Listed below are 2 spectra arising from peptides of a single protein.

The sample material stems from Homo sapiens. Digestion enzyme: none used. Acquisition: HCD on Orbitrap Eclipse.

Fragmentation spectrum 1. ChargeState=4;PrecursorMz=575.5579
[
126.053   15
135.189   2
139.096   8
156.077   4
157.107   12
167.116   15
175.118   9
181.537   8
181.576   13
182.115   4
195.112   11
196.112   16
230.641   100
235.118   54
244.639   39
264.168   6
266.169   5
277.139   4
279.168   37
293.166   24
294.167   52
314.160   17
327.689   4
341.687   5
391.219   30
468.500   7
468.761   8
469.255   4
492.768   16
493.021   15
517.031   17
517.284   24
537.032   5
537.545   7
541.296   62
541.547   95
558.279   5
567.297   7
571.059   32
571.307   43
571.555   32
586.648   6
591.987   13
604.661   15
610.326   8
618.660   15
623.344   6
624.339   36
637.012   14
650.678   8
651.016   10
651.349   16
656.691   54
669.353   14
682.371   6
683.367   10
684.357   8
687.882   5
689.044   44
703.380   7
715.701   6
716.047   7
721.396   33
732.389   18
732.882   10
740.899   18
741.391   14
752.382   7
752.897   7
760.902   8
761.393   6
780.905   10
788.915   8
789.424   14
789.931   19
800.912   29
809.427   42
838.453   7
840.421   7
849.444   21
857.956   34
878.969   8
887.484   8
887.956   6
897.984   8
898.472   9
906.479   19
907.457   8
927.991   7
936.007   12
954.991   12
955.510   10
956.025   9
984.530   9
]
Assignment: RHPPPPPFQNQQRPPRRGH
Est. probability: 99%
Ion assignments:
  156.077 y1
  623.344 y10 2+
  760.902 y12 2+
  809.427 y13 2+
  857.956 y14 2+
  906.479 y15 2+
  604.661 y15 3+
  954.991 y16 2+
  637.012 y16 3+
  669.353 y17 3+
  294.167 b2
  391.219 b3
  196.112 b3 2+
  244.639 b4 2+
  293.166 b5 2+
  682.371 b6
  341.687 b6 2+
  887.956 b15 2+
  752.382 y12-NH3 2+
  800.912 y13-NH3 2+
  849.444 y14-NH3 2+
  897.984 y15-NH3 2+
  277.139 b2-NH3
  878.969 b15-H2O 2+
  266.169 a2
  571.059 precursor-H2O 4+
  571.307 precursor-NH3 4+
  571.555 precursor-NH3 4+ iso1

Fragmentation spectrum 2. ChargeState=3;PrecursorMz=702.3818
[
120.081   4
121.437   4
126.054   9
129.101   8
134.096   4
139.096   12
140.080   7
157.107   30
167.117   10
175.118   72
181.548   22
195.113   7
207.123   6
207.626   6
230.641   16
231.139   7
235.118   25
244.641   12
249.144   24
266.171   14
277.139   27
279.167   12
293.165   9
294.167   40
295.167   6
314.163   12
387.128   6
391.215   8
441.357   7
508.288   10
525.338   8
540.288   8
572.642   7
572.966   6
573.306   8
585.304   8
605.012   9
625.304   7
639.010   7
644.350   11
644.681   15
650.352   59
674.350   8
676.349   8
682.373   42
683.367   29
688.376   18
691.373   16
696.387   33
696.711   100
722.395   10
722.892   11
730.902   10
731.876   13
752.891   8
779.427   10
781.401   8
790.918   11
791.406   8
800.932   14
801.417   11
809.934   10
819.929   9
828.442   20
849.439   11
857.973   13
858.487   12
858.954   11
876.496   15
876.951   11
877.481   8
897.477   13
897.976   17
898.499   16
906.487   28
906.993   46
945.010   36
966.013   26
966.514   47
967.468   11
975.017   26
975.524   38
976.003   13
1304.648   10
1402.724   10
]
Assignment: RHPPPPPFQNQQRPPRR
Est. probability: 99%
Ion assignments:
  175.118 y1
  857.973 y14 2+
  906.487 y15 2+
  975.017 y16 2+
  294.167 b2
  391.215 b3
  244.641 b4 2+
  293.165 b5 2+
  682.373 b6
  779.427 b7
  790.918 b13 2+
  966.013 b16 2+
  157.107 y1-H2O
  508.288 y4-NH3
  800.932 y13-NH3 2+
  849.439 y14-NH3 2+
  897.976 y15-NH3 2+
  966.514 y16-NH3 2+
  277.139 b2-NH3
  266.171 a2
  696.387 precursor-H2O 3+
  696.711 precursor-NH3 3+
  120.081 imm F
  906.993 y15 2+ iso1
  975.524 y16 2+ iso1

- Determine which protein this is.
  Proline-rich protein 4 (PRR4, Q16378).

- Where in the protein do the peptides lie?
  RHPPPPPFQNQQRPPRR (81-97), RHPPPPPFQNQQRPPRRGH (81-99).

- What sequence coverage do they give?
  The covered part amounts to 19 of 134 residues (14%).